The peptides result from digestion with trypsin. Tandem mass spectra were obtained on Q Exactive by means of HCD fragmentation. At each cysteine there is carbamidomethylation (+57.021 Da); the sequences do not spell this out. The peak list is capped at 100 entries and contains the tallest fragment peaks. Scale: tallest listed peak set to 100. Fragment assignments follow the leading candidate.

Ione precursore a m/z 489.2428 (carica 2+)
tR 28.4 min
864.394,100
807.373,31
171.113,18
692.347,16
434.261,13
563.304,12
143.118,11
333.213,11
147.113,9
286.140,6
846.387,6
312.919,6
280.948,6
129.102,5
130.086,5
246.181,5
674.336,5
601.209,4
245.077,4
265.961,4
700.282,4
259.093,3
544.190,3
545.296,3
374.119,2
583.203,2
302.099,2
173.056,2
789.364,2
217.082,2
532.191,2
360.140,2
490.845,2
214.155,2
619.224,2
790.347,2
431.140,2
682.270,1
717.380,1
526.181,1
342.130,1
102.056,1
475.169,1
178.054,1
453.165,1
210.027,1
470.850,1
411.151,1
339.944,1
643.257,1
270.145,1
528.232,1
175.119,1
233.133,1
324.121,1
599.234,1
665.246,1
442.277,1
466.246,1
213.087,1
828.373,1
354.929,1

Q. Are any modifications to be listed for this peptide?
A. No, nothing to report.

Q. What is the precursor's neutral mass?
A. 976.471 Da, where the mass equals 2 times (m/z − 1.00728).

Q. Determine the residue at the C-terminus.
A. Lysine (K).

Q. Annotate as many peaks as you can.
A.
  147.113 y1 +K
  246.181 y2 +V
  333.213 y3 +S
  434.261 y4 +T
  563.304 y5 +E
  692.347 y6 +E
  807.373 y7 +D
  864.394 y8 +G
  171.113 b2 +LG
  286.140 b3 +D
  129.102 y1-H2O
  130.086 y1-NH3
  545.296 y5-H2O
  674.336 y6-H2O
  789.364 y7-H2O
  790.347 y7-NH3
  846.387 y8-H2O
  143.118 a2
  173.056 int(GD)
  217.082 int(DE-CO)
  245.077 int(DE)
  259.093 int(EE)
  302.099 int(GDE)
  342.130 int(EET-H2O)
  360.140 int(EET)
  374.119 int(DEE)
  431.140 int(GDEE)
  475.169 int(DEET)
  102.056 immonium E

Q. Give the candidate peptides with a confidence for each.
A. LGDEETSVK
Chance of being right: 0.99
Not ruled out: nothing close

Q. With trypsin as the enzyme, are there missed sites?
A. Zero.